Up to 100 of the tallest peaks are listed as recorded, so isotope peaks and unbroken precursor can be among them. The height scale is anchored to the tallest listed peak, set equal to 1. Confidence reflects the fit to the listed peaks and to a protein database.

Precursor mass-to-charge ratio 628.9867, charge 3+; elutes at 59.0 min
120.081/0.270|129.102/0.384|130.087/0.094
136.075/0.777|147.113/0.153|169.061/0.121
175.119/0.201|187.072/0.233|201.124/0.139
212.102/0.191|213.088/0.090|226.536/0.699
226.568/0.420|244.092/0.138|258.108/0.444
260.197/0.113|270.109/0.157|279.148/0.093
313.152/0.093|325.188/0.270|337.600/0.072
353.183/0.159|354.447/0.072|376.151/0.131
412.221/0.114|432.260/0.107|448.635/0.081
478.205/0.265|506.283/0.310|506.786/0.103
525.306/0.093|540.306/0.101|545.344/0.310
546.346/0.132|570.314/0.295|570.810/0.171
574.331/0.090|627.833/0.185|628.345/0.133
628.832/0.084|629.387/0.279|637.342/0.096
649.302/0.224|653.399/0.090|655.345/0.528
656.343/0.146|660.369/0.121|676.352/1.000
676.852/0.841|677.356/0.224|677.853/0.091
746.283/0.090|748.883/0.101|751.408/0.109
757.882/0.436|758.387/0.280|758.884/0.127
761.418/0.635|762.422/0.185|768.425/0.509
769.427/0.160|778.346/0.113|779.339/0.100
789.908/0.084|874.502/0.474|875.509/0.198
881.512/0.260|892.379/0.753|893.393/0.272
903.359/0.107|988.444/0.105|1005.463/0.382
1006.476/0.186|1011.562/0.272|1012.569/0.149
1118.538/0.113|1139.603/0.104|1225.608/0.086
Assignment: EGALYPDGAHITDLGTVR
Match probability: 0.99
Other candidates: none found
PTMs: none
Chemical formula: C82H129N23O28
Monoisotopic mass: 1883.9377 Da
Error: +0.3 ppm
Share of listed intensity explained: 52%
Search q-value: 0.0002
From protein: Clavaminate synthase-like protein (DAEQUDRAFT_722043, A0A165TH13)
Protein positions: 306-323
Precursor neutral mass: 1883.938 Da
Order not shown by the fragments: E1-G2, P6-D7, G8-A9, G15-V17
Assignments:
136.08,imm(Y)
169.06,b2-H2O
175.12,y1
187.07,b2
201.12,internal TV
213.09,internal PD
244.09,internal DGA
258.11,b3
270.11,internal PDG
353.18,b4-H2O
376.15,internal YPD
432.26,y4
478.21,internal PDGAH
506.28,y9²⁺
506.79,y9²⁺ M+1
545.34,y5
546.35,y5 M+1
570.31,y11²⁺
660.37,y6
676.35,y13²⁺
676.85,y13²⁺ M+1
677.36,y13²⁺ M+2
677.85,y13²⁺ M+3
748.88,y14-H2O²⁺
757.88,y14²⁺
758.39,y14²⁺ M+1
758.88,y14²⁺ M+2
761.42,y7
762.42,y7 M+1
874.50,y8
875.51,y8 M+1
1011.56,y9
1012.57,y9 M+1
1139.60,y11

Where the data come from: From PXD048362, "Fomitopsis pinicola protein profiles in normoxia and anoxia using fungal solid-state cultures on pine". The sample was obtained from Fomitopsis pinicola. Protease for the digest: trypsin. The instrument was Orbitrap Exploris 480.